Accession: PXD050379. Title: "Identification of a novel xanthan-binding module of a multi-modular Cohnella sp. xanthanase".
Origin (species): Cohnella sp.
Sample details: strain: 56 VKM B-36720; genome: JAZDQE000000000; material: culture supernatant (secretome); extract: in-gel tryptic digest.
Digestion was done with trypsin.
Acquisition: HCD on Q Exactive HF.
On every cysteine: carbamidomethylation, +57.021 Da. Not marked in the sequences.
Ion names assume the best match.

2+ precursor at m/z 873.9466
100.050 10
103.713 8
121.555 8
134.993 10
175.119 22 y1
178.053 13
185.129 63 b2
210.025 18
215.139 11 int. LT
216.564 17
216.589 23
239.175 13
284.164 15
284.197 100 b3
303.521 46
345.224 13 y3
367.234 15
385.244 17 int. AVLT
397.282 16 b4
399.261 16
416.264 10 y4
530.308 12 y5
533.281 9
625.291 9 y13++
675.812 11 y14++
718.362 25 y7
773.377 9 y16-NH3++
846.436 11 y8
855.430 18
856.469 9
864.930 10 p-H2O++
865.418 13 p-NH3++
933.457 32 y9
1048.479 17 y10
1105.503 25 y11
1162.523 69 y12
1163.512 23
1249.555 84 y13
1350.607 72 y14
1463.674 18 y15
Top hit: IAVLTSGGDSQGMNAAVR, 99%
Modified residues: none; Formula: C71H123N23O26S; Calculated monoisotopic mass: 1745.8730 Da; Error: +3.2 ppm; Backbone bonds with an ion: 14 of 17; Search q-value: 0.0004; Observed mass: 1745.879 Da; Residues whose order the peaks leave open: I1-A2, G12-M13, A16-V17